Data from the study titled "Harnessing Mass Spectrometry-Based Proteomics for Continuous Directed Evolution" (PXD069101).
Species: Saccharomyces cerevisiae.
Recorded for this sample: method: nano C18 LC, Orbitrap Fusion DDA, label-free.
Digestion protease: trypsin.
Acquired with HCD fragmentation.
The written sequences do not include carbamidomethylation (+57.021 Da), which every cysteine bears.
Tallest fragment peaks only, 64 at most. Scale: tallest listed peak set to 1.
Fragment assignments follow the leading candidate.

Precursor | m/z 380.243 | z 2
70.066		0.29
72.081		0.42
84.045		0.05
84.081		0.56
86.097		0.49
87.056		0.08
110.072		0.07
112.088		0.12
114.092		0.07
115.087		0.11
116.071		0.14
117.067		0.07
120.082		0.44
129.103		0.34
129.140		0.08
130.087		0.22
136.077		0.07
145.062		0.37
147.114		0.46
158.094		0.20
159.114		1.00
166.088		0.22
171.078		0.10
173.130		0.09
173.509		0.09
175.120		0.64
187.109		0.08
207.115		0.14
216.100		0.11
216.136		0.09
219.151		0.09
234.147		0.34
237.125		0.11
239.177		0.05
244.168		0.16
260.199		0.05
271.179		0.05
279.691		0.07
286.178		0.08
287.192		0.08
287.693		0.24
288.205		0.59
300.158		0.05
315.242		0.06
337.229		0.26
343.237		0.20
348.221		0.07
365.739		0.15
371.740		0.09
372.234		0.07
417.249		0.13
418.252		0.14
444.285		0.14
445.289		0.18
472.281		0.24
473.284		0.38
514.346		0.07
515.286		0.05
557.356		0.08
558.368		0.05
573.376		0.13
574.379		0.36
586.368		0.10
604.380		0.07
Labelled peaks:
  175.120 y1 +R
  288.205 y2 +I
  472.281 b5
  158.094 y1-NH3
  271.179 y2-NH3
  444.285 a5
  72.081 immonium V
  86.097 immonium L/I
  112.088 immonium R-NH3
Putative IDs:
#1 LAVSTIR (confidence 0.45)
#2 LAVSTLR (confidence 0.25)
#3 another sequence or form (confidence 0.30)
The sequence fits with Ile and with Leu.
Precursor neutral mass: 758.471 Da